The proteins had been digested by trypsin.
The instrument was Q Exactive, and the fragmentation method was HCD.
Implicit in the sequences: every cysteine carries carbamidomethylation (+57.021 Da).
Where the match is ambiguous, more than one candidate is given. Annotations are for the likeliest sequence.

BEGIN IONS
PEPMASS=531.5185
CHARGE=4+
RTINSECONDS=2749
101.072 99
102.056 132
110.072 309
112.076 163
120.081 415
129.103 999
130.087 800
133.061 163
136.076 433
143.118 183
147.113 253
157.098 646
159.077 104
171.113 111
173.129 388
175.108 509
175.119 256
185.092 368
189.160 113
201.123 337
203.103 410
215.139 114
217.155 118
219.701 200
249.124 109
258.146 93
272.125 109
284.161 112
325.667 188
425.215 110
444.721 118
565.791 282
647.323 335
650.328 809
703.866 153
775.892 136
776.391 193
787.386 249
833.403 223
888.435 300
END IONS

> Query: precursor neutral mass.
The value is 2122.045 Da, the product of (m/z − 1.00728) and 4.

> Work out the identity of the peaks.
175.119 y1+ +R; 425.215 y3+ +YS; 650.328 y5+ +PQ; 325.667 y5++; 787.386 y6+ +H; 888.435 y7+ +T; 444.721 y7++; 565.791 y8++ +K[+114.0429]; 647.323 y9++ +Y; 703.866 y10++ +L; 775.892 y12++ +GS; 833.403 y13++ +D; 203.103 b2+ +TT; 185.092 b2-H2O+; 284.161 b3-H2O+; 175.108 a2+; 129.103 internal VG-CO; 157.098 internal VG; 173.129 internal TV-CO; 201.123 internal TV; 258.146 internal TVG; 272.125 internal GVD; 101.072 immonium Q; 110.072 immonium H; 136.076 immonium Y; 776.391 y12++ iso1

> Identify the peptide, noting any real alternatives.
TTVGVDGSLYK[+114.0429]THPQYSR (near certain)

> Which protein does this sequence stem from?
Hexokinase-1 (HK1, P19367), residues 408 to 425.

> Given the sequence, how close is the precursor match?
The theoretical value, m/z 531.5184, yields a relative error of +0.3 ppm.